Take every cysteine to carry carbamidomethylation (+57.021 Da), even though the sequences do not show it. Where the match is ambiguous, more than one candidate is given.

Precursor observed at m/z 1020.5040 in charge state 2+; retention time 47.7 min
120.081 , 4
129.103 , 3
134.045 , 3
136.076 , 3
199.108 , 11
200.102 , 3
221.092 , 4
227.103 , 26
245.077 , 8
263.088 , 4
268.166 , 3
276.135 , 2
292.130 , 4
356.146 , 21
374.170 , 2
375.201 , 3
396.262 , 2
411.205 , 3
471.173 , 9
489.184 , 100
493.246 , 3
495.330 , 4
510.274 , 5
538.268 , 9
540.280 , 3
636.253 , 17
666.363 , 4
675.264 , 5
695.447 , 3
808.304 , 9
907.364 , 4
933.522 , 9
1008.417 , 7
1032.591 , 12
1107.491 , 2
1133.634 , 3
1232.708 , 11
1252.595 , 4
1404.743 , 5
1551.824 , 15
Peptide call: YGAFVKPAVVTVGDFPEED, very high, 99%
Modified residues: none; Elemental formula: C95H138N20O30; Backbone bonds with an ion: 12 of 18; Residues whose order the peaks leave open: Y1-G2, F4-V5, P7-V9, G13-D14, P16-E17
Peaks accounted for: [(120.081, "F immonium"), (134.045, "y1"), (136.076, "Y immonium"), (199.108, "int(PE-CO)"), (221.092, "b2"), (227.103, "int(PE)"), (245.077, "y2-H2O"), (263.088, "y2"), (268.166, "int(PAV)"), (276.135, "int(GAF)"), (292.130, "b3"), (356.146, "int(PEE)"), (374.170, "int(FPE)"), (375.201, "int(GAFV)"), (396.262, "int(VKPA)"), (471.173, "y4-H2O"), (489.184, "y4"), (510.274, "a5"), (538.268, "b5"), (636.253, "y5"), (666.363, "b6"), (808.304, "y7"), (907.364, "y8"), (933.522, "b9"), (1008.417, "y9"), (1032.591, "b10"), (1107.491, "y10"), (1133.634, "b11"), (1232.708, "b12"), (1551.824, "b15")]

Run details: The sample comes from Homo sapiens. Fragmentation was done with HCD.